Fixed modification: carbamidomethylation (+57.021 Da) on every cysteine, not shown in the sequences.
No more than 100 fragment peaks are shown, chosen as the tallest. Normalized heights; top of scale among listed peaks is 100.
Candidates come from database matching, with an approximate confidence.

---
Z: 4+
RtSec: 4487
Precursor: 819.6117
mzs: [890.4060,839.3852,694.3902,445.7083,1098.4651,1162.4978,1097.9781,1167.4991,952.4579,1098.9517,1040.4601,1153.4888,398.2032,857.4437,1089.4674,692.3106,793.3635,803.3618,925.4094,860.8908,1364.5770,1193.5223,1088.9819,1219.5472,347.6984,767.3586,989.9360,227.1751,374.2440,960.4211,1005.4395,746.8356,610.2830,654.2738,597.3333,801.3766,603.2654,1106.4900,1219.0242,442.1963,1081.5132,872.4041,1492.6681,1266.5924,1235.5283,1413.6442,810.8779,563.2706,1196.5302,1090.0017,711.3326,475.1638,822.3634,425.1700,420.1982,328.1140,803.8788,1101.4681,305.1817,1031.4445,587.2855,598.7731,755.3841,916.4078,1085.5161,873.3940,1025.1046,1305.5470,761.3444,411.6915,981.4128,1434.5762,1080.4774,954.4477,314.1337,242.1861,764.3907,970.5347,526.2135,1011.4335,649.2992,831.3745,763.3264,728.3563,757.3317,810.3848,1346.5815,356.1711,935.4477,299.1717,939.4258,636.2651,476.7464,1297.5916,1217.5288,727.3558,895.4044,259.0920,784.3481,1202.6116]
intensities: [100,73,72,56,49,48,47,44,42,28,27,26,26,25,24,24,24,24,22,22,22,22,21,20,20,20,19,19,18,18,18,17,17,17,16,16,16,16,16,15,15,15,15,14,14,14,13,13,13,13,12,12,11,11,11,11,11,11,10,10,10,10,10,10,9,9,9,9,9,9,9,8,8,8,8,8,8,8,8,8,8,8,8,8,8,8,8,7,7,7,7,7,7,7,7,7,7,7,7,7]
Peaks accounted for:
y3 +SAK	305.18
y5 +EE	563.27
y6 +E	692.31
y7 +T	793.36
y8 +P	890.41
y8++	445.71
y9 +D	1005.44
y10 +T	1106.49
y11 +E	1235.53
y12 +E	1364.58
y13 +K	1492.67
y13++	746.84
y15++ +DI	860.89
y16++ +E	925.41
y17++ +E	989.94
y18++ +T	1040.46
y19++ +D	1097.98
y20++ +E	1162.50
y21++ +I	1219.02
b4	398.20
b6 +PD	610.28
b7 +T	711.33
b7++	356.17
b8 +Q	839.39
b8++	420.20
b9++ +I	476.75
b10 +E	1081.51
b11 +D	1196.53
b11++	598.77
b12 +T	1297.59
b12++	649.30
b21++	1193.52
y8-H2O	872.40
y8-NH3	873.39
y10-NH3	1089.47
y11-H2O	1217.53
y16-H2O++	916.41
y17-NH3++	981.41
y18-H2O++	1031.44
y19-H2O++	1088.98
y20-H2O++	1153.49
b8-NH3	822.36
b8-NH3++	411.69
b9-NH3	935.45
int IK	242.19
int EE	259.09
int PDT	314.13
int DPD	328.11
int PDPD	425.17
int PDTQ	442.20
int EDTE	475.16
int PDPDT	526.21
int PDPDTQ	654.27
Putative peptide: GKPDPDTQIEDTEEDIKEETDPTEEESAK
P(correct): 99%
Formula: C134H211N33O62
Monoisotopic mass: 3274.4372 Da
From protein: BMS1, ribosome biogenesis factor (Bms1, G3HKS8)
Species: Cricetulus griseus
Neutral mass: 3274.418 Da
Order not fixed by the main ion series: G1-D4, P5-D6, D15-I16, S27-K29

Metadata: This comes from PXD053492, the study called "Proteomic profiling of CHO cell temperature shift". Sampled organism(s): Cricetulus griseus. Sample details: strain: CHO-K1 (monoclonal antibody producing); material: cells; medium: SFM-II; treatment: 37 °C (no shift). The proteins had been digested by trypsin. The measurements used Orbitrap Eclipse as the mass spectrometer and HCD for fragmentation.